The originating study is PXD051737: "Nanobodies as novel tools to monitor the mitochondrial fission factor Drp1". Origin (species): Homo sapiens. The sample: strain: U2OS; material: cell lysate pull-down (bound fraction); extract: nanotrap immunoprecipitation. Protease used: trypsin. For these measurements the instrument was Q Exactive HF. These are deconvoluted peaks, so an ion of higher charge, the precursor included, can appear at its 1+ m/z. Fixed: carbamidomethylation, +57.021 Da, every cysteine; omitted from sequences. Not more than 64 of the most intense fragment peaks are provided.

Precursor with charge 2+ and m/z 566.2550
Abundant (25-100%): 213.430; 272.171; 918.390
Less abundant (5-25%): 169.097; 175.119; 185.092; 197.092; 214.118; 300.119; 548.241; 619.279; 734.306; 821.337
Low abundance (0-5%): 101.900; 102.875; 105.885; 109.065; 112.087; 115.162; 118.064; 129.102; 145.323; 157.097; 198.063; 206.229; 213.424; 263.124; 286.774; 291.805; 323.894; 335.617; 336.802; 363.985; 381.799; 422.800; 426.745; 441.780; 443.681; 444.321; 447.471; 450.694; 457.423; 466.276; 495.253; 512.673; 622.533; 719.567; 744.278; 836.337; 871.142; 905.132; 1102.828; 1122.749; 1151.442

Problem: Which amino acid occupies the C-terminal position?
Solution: Arginine, i.e. R.

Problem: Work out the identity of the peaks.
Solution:
175.119  y1+
548.241  y5+
619.279  y6+
734.306  y7+
821.337  y8+
918.390  y9+
214.118  b2+
450.694  y9-H2O++
197.092  b2-NH3+
157.097  internal-PS-CO
185.092  internal-PS
300.119  internal-PSD
112.087  imm R-NH3

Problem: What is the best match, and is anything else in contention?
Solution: VNPSDAGNSDR (very strong, 99%)

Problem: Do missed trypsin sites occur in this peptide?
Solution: None.

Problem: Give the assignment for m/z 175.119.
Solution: m/z 175.119 is identified as y1+, representing the last residue (R), charge 1+.

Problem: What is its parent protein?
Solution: Replication factor C subunit 3 (RFC3, P40938), residues 95 to 105.

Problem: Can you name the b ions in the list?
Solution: b2.